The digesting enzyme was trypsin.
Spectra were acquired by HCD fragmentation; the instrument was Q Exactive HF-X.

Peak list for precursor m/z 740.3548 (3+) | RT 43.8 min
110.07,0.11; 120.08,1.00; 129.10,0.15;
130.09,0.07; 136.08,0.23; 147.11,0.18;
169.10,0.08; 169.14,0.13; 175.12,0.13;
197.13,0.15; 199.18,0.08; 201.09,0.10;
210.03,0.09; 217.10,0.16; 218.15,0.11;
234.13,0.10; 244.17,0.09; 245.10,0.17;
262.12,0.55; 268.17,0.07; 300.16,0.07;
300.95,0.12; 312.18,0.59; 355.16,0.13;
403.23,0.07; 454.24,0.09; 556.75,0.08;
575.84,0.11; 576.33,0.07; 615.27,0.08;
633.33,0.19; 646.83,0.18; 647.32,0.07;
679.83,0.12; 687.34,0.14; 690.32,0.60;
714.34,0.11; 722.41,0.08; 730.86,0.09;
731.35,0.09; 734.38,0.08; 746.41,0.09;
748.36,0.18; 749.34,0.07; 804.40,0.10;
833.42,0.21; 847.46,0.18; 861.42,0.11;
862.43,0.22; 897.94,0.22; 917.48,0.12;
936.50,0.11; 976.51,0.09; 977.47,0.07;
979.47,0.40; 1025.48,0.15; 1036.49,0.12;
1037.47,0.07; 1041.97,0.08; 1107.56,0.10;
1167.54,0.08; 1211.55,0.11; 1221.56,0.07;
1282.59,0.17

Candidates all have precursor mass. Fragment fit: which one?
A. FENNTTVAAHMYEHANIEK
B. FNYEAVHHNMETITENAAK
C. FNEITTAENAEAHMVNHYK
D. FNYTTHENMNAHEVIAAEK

FNYEAVHHNMETITENAAK (B). How many b and y ions match? 2 for A, 14 for B, 4 for C and 5 for D.

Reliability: 0.99
Matched peaks: 110.07 [imm H], 120.08 [imm F], 129.10 [y1-H2O], 130.09 [y1-NH3], 136.08 [imm Y], 147.11 [y1], 201.09 [int. EA], 218.15 [y2], 234.13 [a2], 245.10 [b2-NH3], 262.12 [b2], 300.16 [int. EAV], 403.23 [y4], 556.75 [b9^2], 633.33 [y6], 679.83 [y12^2], 746.41 [y7], 748.36 [y13^2], 833.42 [y15^2], 847.46 [y8], 897.94 [y16^2], 976.51 [y9], 979.47 [y17^2], 1036.49 [y18^2], 1107.56 [y10]
Probably co-isolated: VPAGEYFVMGDHR, 2+, precursor 739.36. Ions: 175.12 [y1], 197.13 [b2], 312.18 [y2], 454.24 [b5], 615.27 [y5], 714.34 [y6], 861.42 [y7]